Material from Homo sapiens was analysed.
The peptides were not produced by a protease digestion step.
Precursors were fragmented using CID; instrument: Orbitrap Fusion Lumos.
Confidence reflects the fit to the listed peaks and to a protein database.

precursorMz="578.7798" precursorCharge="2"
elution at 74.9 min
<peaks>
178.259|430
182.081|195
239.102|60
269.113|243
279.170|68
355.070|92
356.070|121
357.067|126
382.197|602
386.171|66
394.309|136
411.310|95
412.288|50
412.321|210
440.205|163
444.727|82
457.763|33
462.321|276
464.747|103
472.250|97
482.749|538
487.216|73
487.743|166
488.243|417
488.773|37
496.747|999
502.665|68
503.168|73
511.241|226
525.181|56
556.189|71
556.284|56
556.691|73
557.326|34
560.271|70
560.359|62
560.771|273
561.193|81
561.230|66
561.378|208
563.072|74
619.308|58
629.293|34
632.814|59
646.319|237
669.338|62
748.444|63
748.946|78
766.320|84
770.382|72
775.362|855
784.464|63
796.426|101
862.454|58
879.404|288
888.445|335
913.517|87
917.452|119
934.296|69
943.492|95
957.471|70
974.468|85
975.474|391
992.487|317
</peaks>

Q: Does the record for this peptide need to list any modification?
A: Modifications to report: none.

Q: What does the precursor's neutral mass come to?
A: Take the m/z, subtract 1.00728, multiply what remains by 2, and you get 1155.545 Da.

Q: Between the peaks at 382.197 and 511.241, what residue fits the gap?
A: Peak-to-peak difference 129.044; matches glutamate (E), residue mass 129.043.

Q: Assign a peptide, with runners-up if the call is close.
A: QEQFLELSY
Posterior probability: 0.99
Lower-ranked matches: n/a

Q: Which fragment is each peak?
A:
182.081 → y_1+
269.113 → y_2+
382.197 → y_3+
511.241 → y_4+
386.171 → b_3+
646.319 → b_5+
775.362 → b_6+
888.445 → b_7+
975.474 → b_8+
629.293 → b_5-NH3+
957.471 → b_8-H2O+

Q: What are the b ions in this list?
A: b3, b5, b6, b7 and b8.

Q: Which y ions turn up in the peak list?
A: y1, y2, y3 and y4.

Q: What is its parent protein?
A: KH domain-containing, RNA-binding, signal transduction-associated protein 1 (KHDRBS1, Q07666), residues 265 to 273.

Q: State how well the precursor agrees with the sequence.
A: Expected m/z 578.7797; deviation +0.2 ppm.